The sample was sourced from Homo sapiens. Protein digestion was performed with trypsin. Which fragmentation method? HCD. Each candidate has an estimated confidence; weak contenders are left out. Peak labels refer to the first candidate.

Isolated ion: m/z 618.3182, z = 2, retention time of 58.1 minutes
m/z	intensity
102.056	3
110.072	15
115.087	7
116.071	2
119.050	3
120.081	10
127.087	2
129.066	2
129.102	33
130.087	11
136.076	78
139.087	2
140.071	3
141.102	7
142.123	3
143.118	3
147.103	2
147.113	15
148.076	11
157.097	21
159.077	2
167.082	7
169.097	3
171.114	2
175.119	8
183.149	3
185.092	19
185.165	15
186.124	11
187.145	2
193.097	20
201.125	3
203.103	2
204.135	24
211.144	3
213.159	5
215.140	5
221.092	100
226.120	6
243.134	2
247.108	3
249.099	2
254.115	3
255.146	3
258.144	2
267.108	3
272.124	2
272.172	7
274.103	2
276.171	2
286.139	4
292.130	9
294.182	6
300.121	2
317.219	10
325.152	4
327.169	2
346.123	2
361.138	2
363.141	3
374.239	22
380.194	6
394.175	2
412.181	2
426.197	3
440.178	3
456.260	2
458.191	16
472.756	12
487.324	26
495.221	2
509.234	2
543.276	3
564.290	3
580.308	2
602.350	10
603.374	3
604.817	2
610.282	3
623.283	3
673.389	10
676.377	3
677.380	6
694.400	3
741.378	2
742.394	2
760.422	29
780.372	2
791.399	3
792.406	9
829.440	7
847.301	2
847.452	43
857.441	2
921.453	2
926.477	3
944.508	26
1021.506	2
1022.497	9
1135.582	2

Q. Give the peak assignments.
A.
129.066 → int(GA)
129.102 → y1-H2O
130.087 → y1-NH3
136.076 → imm Y
141.102 → int(AP-CO)
143.118 → int(LG-CO)
147.113 → y1
157.097 → int(PS-CO)
159.077 → int(SA)
167.082 → int(PS-H2O)
169.097 → int(AP)
171.114 → int(LG)
185.092 → int(PS)
186.124 → y2-H2O
193.097 → a2
204.135 → y2
221.092 → b2
226.120 → int(GAP)
254.115 → int(PSS-H2O)
272.124 → int(PSS)
274.103 → int(SAD)
286.139 → int(DLG)
292.130 → b3
317.219 → y3
361.138 → int(SSAD)
374.239 → y4
458.191 → int(PSSAD)
472.756 → y10++
487.324 → y5
602.350 → y6
673.389 → y7
760.422 → y8
829.440 → y9-H2O
847.452 → y9
944.508 → y10

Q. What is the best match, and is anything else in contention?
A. YGAPSSADLGLGK (confidence 0.99)

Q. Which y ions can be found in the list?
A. y1, y2, y3, y4, y5, y6, y7, y8, y9 and y10.

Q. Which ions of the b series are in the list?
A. b2 and b3.

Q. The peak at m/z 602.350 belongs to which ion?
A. The m/z 602.350 peak is y6, meaning the last 6 residues (DLGLGK), charge 1+.

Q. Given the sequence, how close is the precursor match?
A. Compared with the calculated m/z (618.3170), the error amounts to +2.0 ppm.